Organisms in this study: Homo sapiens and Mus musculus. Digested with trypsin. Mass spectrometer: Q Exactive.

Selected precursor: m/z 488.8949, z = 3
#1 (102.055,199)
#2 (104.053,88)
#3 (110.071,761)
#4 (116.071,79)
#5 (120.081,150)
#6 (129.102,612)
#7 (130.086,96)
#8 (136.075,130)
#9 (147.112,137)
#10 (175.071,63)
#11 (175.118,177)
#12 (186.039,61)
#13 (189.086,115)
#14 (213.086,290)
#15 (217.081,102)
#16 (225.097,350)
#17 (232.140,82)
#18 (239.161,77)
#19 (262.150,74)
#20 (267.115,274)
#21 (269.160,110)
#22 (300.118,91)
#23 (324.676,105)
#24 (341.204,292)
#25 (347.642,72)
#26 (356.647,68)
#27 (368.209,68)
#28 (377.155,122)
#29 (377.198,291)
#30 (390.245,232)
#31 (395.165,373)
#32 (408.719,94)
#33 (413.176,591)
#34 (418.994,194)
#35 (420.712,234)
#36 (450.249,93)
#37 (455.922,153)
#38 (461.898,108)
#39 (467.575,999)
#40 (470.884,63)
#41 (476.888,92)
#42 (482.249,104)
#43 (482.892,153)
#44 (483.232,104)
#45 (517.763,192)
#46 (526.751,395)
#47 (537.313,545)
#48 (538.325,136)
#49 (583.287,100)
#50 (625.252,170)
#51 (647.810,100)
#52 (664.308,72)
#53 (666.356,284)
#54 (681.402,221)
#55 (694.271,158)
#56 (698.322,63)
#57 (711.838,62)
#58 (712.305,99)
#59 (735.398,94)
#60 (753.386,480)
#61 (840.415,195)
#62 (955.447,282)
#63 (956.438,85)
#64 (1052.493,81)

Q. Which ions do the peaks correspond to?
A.
147.11	y1
390.25	y3
537.31	y4
269.16	y4(2+)
666.36	y5
753.39	y6
377.20	y6(2+)
840.42	y7
420.71	y7(2+)
955.45	y8
1052.49	y9
526.75	y9(2+)
664.31	y12(2+)
225.10	b2
413.18	b4
625.25	b6
356.65	b7(2+)
129.10	y1-18
130.09	y1-17
324.68	y5-18(2+)
395.17	b4-18
694.27	b7-18
347.64	b7-18(2+)
482.89	precursor-18(3+)
175.07	int. SS
189.09	int. ST
213.09	int. PN[Deamidated]
217.08	int. SE
300.12	int. PN[Deamidated]S
102.06	E immonium
110.07	H immonium
120.08	F immonium

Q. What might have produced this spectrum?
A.
1. HSSTPN[Deamidated]SSEFSRK (99%)